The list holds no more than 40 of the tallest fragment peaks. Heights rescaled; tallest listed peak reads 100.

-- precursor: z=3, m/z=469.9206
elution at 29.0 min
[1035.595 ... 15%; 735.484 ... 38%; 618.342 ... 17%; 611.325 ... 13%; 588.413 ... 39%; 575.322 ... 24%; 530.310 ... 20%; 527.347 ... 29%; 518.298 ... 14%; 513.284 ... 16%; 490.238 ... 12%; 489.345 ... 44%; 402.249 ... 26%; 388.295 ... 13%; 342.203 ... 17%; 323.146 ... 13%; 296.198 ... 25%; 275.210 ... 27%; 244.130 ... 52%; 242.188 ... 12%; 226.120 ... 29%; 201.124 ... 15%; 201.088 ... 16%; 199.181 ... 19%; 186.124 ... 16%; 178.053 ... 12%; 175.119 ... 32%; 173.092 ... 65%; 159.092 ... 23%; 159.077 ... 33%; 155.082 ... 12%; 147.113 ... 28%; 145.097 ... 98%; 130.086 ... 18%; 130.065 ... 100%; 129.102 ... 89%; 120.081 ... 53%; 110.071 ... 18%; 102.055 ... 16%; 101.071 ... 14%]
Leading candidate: TAAENE(+57.02)FVTLKK (70%)
Peak annotations:
  102.055 Imm-E
  120.081 Imm-F
  129.102 y1-H2O
  130.086 y1-NH3
  145.097 a2
  147.113 y1
  155.082 b2-H2O
  173.092 b2
  201.088 AE internal
  201.124 VT internal
  226.120 b3-H2O
  242.188 LK internal
  244.130 b3
  275.210 y2
  388.295 y3
  489.345 y4
  518.298 y8 2+
  588.413 y5
  618.342 y10 2+
  735.484 y6
  1035.595 y8

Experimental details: The analysed material came from Mus musculus. Experimental condition: material: keratinocytes; genotype: Cre-inducible TurboID-MAP3K1 transgenic. Digestion was done with trypsin. Acquired on Orbitrap Eclipse with HCD.